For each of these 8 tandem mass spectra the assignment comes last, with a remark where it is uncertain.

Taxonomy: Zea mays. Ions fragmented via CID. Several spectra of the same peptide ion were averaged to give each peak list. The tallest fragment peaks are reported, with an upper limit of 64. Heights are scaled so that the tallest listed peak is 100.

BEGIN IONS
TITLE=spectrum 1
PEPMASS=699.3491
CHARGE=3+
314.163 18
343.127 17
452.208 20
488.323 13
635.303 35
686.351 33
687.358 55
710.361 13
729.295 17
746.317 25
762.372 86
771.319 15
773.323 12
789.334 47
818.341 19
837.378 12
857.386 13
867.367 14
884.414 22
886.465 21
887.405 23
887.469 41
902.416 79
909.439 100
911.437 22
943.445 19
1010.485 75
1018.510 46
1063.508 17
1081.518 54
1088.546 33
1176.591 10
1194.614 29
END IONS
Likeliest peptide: GVSGSSNAELLATFC(cam)DNILK
P(correct): 0.90
Assignments: 314.163 AEL internal, 710.361 y12-NH3++, 762.372 y6, 771.319 b9-H2O, 789.334 b9, 884.414 b10-H2O, 902.416 b10, 909.439 y7, 1010.485 y8, 1063.508 y9-H2O, 1081.518 y9, 1176.591 y10-H2O, 1194.614 y10

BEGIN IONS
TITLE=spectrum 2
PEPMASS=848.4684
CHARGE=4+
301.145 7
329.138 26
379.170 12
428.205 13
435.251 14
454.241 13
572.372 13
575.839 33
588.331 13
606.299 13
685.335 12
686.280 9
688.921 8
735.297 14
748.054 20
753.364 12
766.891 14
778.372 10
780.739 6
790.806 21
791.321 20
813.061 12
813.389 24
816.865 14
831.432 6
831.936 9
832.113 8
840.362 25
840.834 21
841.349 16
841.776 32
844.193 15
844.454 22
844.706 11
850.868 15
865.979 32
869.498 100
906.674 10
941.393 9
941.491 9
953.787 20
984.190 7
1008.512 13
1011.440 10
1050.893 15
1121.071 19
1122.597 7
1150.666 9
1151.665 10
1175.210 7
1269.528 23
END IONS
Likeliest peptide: KLTTKPNESLYEQKPEEPKPAIPALTAPTAK
P(correct): 0.60
Assignments: 435.251 y9++, 572.372 b5, 575.839 y12++, 588.331 y6, 766.891 b13++, 844.193 parent-NH3++++, 844.454 parent-NH3++++ M+1, 844.706 parent-NH3++++ M+2, 865.979 y17++, 869.498 y9, 1008.512 b17++, 1121.071 b19++, 1150.666 y12, 1151.665 y12 M+1

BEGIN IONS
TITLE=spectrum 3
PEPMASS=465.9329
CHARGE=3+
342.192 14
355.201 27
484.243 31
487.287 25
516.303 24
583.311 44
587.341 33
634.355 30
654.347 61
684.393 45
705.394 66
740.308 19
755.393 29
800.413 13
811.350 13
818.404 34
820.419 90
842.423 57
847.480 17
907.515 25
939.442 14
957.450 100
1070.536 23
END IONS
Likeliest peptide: IVLIDSTAVEHAK
P(correct): 0.99
Assignments: 342.192 LID internal, 355.201 y3, 484.243 y4, 583.311 y5, 654.347 y6, 755.393 y7, 842.423 y8, 939.442 y9-H2O, 957.450 y9, 1070.536 y10

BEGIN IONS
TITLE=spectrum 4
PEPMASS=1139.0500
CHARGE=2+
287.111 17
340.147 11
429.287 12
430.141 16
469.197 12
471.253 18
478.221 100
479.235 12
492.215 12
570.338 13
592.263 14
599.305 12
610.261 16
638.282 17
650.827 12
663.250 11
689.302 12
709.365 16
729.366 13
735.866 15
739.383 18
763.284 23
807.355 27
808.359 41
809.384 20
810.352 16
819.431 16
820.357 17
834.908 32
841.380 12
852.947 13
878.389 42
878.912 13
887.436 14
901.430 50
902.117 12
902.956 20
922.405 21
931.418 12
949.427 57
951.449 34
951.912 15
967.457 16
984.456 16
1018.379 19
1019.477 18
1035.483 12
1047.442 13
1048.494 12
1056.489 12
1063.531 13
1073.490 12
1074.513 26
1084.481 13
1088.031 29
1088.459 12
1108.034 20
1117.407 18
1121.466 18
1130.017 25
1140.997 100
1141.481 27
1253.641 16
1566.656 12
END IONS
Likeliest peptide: LGAQTGAQGTGMGVVAAGSANPSAGF
P(correct): 0.90
Assignments: 471.253 b5, 478.221 y5, 592.263 y6, 599.305 b7, 709.365 b8-H2O, 807.355 y9, 878.389 y10, 931.418 y11-H2O, 949.427 y11, 1048.494 y12, 1073.490 b12, 1130.017 parent-H2O++

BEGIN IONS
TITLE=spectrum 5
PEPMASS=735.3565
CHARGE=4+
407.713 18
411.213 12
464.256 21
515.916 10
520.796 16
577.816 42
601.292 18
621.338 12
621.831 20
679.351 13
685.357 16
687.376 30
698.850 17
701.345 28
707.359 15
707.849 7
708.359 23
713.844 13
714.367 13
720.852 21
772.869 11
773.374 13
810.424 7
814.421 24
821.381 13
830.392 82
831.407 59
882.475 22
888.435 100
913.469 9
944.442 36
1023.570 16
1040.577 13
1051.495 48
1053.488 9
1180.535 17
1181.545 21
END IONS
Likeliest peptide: HAGAAHGVLLLNSN(deam)GMDVEYGGSYLTYK
P(correct): 0.98
Assignments: 407.713 b9++, 411.213 y3, 464.256 b10++, 520.796 b11++, 577.816 b12++, 621.338 b13++, 687.376 y5, 698.850 b15-NH3++, 701.345 b8, 707.359 b15++, 707.849 b15++ M+1, 772.869 b16++, 773.374 b16++ M+1, 814.421 b9, 821.381 b17-H2O++, 830.392 b17++, 831.407 y7, 888.435 y8, 944.442 b19++, 1040.577 b11, 1051.495 y9, 1180.535 y10, 1181.545 y10 M+1

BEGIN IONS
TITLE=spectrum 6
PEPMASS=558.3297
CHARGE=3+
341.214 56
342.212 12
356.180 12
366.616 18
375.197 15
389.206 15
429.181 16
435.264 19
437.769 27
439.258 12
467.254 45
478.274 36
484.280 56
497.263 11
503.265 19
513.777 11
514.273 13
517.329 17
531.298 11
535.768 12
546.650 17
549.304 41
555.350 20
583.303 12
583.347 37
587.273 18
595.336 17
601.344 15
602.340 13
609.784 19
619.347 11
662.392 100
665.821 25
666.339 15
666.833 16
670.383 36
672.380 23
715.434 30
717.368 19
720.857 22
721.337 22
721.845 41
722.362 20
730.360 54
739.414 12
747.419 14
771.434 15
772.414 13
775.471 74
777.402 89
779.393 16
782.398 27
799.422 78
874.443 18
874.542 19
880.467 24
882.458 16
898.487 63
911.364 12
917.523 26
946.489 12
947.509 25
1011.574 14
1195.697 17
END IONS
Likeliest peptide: KGLNAVSEVLLAHPPK
P(correct): 0.99
Assignments: 341.214 y3, 342.212 y3 M+1, 435.264 LLAH internal, 437.769 y8++, 467.254 b5-NH3, 478.274 y4, 484.280 b5, 549.304 y5, 555.350 a6, 583.347 b6, 595.336 y11++, 662.392 y6, 670.383 b7, 771.434 a8, 775.471 y7, 782.398 b8-NH3, 799.422 b8, 874.542 y8, 880.467 b9-H2O, 898.487 b9, 1011.574 b10, 1195.697 b12

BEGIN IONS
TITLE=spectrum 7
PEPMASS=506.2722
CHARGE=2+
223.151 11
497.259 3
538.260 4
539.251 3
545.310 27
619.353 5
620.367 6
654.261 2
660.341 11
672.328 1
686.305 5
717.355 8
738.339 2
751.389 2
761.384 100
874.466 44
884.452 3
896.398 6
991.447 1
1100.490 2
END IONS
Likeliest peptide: HITDAWLR
P(correct): 0.99
Assignments: 223.151 a2, 497.259 parent-H2O++, 538.260 b5, 545.310 y4, 660.341 y5, 761.384 y6, 874.466 y7

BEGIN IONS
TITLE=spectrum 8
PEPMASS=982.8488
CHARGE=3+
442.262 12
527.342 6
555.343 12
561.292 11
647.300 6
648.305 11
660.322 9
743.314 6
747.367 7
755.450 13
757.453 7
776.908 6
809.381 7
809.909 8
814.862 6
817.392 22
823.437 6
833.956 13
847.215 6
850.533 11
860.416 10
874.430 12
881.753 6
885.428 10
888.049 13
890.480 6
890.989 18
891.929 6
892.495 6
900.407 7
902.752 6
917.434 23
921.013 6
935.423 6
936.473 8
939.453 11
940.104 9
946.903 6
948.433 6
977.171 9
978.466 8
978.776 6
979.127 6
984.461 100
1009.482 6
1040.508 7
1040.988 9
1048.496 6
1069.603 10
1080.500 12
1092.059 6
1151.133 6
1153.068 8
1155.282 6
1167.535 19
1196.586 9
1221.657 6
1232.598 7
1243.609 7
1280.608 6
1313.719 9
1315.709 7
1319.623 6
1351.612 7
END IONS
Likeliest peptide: ITGVIASLLNSPFPQQLSYGNVAAESNR
P(correct): 0.90
Assignments: 527.342 a6, 555.343 b6, 647.300 y6, 755.450 b8, 817.392 y15++, 850.533 b9-H2O, 860.416 y8, 900.407 y9-NH3, 917.434 y9, 939.453 y17++, 977.171 parent-NH3+++, 1069.603 b11, 1080.500 y10, 1153.068 y21++, 1167.535 y11, 1196.586 y22++, 1280.608 y12, 1313.719 b13